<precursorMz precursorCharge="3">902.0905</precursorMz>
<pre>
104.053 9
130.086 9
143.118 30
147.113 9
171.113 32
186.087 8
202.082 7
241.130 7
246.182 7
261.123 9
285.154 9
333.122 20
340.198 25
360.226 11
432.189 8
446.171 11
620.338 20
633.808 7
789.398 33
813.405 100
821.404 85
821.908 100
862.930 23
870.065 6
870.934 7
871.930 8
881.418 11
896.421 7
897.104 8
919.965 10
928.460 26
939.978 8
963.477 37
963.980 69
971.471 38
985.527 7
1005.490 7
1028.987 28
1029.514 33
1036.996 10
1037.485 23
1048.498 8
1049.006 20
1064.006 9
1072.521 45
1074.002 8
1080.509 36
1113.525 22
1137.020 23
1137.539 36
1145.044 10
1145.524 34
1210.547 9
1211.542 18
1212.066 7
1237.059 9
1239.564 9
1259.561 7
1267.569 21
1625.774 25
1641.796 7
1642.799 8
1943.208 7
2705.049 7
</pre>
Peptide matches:
1) VAGGM[Oxidation]ESMSNVPYVMNRGSTPYGGVK | weak
2) VAGGMESMSNVPYVM[Oxidation]NRGSTPYGGVK | very weak
3) VAGGMESM[Oxidation]SNVPYVMNRGSTPYGGVK | very weak
Source protein: Acetyl-CoA acetyltransferase, mitochondrial (ACAT1, P24752); Taxon: Homo sapiens
Interpreted peaks, assuming the first:
Imm-M: 104.053
y1-NH3: 130.086
a2: 143.118
y1: 147.113
b2: 171.113
internal AGG: 186.087
y2: 246.182
b4: 285.154
internal MSN: 333.122
y4: 360.226
b5: 432.189
y6: 620.338
y12++: 633.808
y15++: 813.405
y16++: 862.930
p-NH3+++: 896.421
y17++: 919.965
y18++: 963.477
y18++ isotope: 963.980
y19++: 1028.987
y20-NH3++: 1064.006
y20++: 1072.521
y21++: 1137.020
y22++: 1210.547
y24++: 1267.569
y15: 1625.774

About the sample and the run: Sample origin: Homo sapiens. Acquired with HCD fragmentation.